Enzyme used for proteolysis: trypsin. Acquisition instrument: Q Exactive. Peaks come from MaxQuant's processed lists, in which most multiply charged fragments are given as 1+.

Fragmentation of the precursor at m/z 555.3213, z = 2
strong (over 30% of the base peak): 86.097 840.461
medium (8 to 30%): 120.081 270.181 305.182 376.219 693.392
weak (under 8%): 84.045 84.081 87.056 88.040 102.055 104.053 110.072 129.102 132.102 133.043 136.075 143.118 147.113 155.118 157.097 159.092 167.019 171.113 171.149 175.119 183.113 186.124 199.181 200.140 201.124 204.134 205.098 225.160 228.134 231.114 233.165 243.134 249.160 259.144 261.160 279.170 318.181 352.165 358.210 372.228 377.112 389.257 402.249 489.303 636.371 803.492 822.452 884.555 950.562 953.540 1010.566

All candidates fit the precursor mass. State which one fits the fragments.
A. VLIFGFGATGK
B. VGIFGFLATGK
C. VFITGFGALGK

Candidate B. Matched b and y ions per candidate: 5 for A, 12 for B and 3 for C.

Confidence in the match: secure
Fragment annotation:
86.097	imm(L/I)
840.461	y8
693.392	y7
120.081	imm(F)
270.181	b3
305.182	y3
376.219	y4
1010.566	y10
157.097	b2
233.165	internal IF-CO
129.102	a2
489.303	y5
318.181	internal GIF
204.134	y2
636.371	y6
143.118	internal GI-CO
147.113	y1
205.098	internal FG
261.160	internal IF
352.165	internal FGF
953.540	y9
84.081	imm(K-NH3)
358.210	y4-H2O
186.124	y2-H2O
171.113	internal GI
822.452	y8-H2O